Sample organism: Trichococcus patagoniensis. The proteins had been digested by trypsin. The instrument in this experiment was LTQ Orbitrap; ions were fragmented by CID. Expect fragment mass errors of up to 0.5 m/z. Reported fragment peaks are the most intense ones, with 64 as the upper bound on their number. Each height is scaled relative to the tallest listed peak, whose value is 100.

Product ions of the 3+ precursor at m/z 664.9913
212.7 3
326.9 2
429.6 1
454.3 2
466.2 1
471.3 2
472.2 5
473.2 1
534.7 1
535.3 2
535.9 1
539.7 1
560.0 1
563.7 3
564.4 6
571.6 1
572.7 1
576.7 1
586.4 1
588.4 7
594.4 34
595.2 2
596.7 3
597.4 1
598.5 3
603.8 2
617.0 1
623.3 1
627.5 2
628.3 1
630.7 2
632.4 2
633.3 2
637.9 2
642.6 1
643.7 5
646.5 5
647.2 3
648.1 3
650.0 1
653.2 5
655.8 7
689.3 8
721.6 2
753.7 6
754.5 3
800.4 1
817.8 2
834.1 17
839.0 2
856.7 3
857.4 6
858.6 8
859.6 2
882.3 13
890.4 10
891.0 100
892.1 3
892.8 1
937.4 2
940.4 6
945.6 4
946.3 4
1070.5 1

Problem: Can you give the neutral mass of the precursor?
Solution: Neutral mass: 1991.952 Da; formula: (m/z − 1.00728) × 3.

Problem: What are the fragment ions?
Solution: y11(2+) 596.7, y12(2+) +A 632.4, y15(2+) +C[+57.0215]EN 834.1, y16(2+) +N 891.0, y16(3+) 594.4, y17(2+) +V 940.4, b11-H2O(2+) 643.7, y7 or y13(2+) 689.3, y16-NH3(2+) or y16-H2O(2+) 882.3

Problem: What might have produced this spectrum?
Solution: LVNC[+57.0215]ENANM[+15.9949]NKTIDAAAK
How sure: very strong
Lower-ranked matches: none